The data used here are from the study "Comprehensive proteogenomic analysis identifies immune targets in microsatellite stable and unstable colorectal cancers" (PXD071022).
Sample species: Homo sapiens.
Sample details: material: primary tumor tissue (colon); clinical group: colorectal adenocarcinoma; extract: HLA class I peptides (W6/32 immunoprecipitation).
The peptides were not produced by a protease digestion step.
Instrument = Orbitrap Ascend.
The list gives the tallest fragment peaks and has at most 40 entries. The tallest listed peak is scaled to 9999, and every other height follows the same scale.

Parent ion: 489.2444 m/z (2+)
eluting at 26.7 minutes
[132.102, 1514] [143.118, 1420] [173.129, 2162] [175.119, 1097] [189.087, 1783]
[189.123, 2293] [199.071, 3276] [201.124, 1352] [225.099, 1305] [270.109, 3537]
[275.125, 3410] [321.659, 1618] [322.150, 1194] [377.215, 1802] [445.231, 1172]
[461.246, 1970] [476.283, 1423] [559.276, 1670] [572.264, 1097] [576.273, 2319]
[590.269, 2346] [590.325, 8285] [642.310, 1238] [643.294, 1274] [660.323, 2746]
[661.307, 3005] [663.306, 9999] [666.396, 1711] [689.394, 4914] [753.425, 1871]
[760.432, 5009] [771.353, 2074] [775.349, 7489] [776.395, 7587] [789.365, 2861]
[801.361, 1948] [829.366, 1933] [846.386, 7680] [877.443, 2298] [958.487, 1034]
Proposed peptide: HHIDSANAL [85%]; TNRMSANAL [10%]
Chemical formula: C41H64N14O14
Calculated monoisotopic mass: 976.4726 Da
Precursor mass error: +1.6 ppm
Share of listed intensity explained: 26%
Backbone bonds with an ion: 5 of 8
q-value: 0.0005
Protein's organism: Homo sapiens
Precursor neutral mass: 976.474 Da
Order not fixed by the main ion series: I3-S5
Matched peaks (best match):
y1: 132.10
b2: 275.13
b5: 590.27
b6: 661.31
b7: 775.35
b8: 846.39
b6-H2O: 643.29
b6-H2O 2+: 322.15
b8-NH3: 829.37
Apparently also in the isolation window: VTISDASQR (2+), giving y1 175.12, b2 201.12, y4 461.25, y5 576.27, y6 663.31, y7 776.40, y8 877.44